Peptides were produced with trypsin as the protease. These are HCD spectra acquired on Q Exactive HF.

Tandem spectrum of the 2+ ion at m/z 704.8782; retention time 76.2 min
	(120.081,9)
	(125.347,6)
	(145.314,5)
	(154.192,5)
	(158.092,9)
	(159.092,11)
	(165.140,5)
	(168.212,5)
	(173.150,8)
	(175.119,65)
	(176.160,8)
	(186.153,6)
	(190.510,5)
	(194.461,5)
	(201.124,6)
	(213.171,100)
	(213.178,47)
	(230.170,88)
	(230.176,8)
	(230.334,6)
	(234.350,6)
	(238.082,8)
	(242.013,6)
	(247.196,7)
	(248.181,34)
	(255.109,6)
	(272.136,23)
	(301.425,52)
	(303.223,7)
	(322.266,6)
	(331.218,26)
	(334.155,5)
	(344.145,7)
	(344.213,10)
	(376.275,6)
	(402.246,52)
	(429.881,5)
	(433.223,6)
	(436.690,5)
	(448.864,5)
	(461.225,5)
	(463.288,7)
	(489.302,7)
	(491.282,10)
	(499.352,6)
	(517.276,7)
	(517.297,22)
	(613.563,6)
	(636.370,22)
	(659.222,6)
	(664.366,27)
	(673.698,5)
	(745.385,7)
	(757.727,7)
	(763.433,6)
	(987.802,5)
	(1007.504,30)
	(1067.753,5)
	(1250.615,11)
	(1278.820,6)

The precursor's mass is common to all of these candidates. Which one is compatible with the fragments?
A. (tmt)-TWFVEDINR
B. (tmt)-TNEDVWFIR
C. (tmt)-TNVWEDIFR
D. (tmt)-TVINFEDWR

A

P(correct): 99%
Marked peaks: {"whole tag": 230.170, "y1": 175.119, "y3": 402.246, "b6": 1007.504, "b3": 664.366, "b1": 331.218, "y2-NH3": 272.136, "b2": 517.297, "a3": 636.370, "imm W": 159.092, "imm F": 120.081, "y1-NH3": 158.092, "y4": 517.276, "int(VED)": 344.145, "y6": 745.385, "a2": 489.302, "a1": 303.223, "b4": 763.433, "int(WFV)": 433.223}